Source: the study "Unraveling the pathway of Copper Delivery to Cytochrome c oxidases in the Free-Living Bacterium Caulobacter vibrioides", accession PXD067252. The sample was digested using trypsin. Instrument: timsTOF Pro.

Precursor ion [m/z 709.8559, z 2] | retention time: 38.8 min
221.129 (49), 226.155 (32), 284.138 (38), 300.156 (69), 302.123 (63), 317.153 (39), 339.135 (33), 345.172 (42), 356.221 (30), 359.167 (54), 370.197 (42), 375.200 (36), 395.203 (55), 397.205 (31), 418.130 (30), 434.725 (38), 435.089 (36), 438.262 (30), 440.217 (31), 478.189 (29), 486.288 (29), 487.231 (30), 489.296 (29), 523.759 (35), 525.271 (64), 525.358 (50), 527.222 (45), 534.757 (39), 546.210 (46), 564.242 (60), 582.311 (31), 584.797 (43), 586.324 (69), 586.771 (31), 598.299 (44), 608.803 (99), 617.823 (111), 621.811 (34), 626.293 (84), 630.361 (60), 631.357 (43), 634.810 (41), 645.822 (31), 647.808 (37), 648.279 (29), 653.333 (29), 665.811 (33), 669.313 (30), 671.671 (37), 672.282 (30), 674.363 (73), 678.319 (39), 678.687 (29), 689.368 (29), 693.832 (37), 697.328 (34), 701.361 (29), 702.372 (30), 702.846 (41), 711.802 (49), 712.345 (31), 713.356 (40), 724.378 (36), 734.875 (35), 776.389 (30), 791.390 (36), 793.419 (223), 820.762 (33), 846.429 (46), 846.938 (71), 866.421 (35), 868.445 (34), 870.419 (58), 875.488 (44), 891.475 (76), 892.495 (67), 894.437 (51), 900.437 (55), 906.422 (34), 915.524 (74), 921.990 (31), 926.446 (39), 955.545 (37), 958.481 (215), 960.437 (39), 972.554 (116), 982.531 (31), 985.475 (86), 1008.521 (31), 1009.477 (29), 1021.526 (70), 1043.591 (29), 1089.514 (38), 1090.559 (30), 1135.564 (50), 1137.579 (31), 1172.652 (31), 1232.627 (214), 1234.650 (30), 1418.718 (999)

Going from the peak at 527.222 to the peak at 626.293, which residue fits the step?
The difference is 99.071, which corresponds to valine (V), residue mass 99.068.

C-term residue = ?
R = arginine.

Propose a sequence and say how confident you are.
{"WPNEVYAALAER": "confident"}

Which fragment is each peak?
{"b2": 284.138, "y3": 375.200, "b4": 527.222, "a5": 598.299, "b5": 626.293, "y6": 630.361, "y7-NH3": 776.389, "y7": 793.419, "y8": 892.495, "y9": 1021.526, "y10": 1135.564, "y11": 1232.627}

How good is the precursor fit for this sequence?
Calculation gives m/z 709.8568, hence an error of -1.2 ppm.

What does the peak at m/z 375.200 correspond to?
The peak at m/z 375.200 is the ion y3, which here means the last 3 residues (AER), charge 1+.

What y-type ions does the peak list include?
y3, y6, y7, y8, y9, y10 and y11.